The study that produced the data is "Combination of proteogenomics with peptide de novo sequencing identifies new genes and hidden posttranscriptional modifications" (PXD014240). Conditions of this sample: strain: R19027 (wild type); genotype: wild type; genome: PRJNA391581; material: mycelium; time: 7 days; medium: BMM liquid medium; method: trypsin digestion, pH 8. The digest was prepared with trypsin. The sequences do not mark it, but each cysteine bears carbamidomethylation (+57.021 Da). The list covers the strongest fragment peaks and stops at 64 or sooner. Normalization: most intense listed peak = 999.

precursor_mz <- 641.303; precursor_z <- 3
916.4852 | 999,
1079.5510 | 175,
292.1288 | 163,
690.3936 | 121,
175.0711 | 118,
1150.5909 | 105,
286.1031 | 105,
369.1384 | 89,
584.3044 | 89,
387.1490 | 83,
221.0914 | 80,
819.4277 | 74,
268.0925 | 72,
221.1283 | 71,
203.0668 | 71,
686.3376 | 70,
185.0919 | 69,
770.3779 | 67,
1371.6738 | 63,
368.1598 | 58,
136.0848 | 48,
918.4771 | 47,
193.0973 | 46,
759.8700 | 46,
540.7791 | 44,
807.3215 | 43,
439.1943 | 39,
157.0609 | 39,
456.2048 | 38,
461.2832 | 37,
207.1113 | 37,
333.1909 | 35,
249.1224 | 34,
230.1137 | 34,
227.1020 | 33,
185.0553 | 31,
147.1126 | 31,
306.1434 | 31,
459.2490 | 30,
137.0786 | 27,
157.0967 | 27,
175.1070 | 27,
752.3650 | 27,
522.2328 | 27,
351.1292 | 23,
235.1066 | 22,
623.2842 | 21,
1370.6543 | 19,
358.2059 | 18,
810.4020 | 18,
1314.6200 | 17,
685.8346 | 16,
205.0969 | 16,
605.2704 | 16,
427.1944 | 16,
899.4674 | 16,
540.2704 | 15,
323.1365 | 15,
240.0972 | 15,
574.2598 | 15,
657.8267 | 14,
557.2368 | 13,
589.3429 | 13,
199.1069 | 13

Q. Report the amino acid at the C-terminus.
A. K, lysine.

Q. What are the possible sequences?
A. DSTTFGYAYPETQKWK
Match probability: 0.99

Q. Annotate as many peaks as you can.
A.
147.11  y1
175.07  a2
185.06  b2-H2O
193.10  internal GY-CO
199.11  internal PE-CO
203.07  b2
205.10  internal FG
207.11  internal YA-CO
221.09  internal GY
221.13  internal TF-CO
227.10  internal PE
230.11  internal TQ
235.11  internal YA
249.12  internal TF
286.10  b3-H2O
292.13  internal GYA
306.14  internal TFG
333.19  y2
358.21  internal TQK
368.16  internal FGY
387.15  b4-H2O
439.19  internal FGYA
456.20  internal PETQ
461.28  y3
540.27  y8 2+
584.30  internal PETQK
589.34  y4
685.83  y11 2+
690.39  y5
770.38  internal PETQKW
819.43  y6
899.47  y7-NH3
916.49  y7
1079.55  y8
1150.59  y9
1370.65  y11

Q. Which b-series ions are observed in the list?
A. b2.

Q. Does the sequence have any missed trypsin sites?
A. 1, after K14.